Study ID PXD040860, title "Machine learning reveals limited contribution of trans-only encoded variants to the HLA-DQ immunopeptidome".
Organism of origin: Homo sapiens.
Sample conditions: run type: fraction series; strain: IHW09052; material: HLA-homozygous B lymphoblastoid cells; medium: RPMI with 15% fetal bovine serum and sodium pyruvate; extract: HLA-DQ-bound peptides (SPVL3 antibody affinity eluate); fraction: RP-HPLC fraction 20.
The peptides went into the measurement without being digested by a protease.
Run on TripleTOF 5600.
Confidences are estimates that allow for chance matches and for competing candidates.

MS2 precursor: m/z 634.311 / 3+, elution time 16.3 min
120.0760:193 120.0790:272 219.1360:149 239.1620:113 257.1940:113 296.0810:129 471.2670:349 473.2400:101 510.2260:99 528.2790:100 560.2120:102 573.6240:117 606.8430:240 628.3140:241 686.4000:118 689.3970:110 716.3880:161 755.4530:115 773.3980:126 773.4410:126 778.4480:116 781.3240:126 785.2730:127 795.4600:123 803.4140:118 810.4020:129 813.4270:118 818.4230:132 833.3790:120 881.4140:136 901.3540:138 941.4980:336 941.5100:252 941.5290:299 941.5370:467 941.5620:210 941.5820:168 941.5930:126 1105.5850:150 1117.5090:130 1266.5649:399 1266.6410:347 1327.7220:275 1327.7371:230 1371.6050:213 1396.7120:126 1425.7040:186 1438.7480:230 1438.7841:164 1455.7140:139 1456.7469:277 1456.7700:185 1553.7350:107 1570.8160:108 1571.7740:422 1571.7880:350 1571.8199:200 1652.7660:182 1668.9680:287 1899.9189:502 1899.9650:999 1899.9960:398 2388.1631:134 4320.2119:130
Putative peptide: [-17.0265]-QAFDEDTGLPAHARYVK
Reliability: fairly confident, 90%
Modified residues: cyclisation to pyroglutamate on the N-terminus
Calculated mass: 1899.9115 Da
Backbone bonds with an ion: 7 of 16
Order not fixed by the main ion series: Q1-A2, T7-L9, P10-A11, H12-K17
Fragment assignments:
ion	m/z
y6	773.4410
y8	941.5290
y8++	471.2670
y11++	606.8430
y12	1327.7220
y13	1456.7469
y14	1571.7880
y15+++	573.6240
y13-H2O	1438.7480
precursor-H2O+++	628.3140
Imm-F	120.0790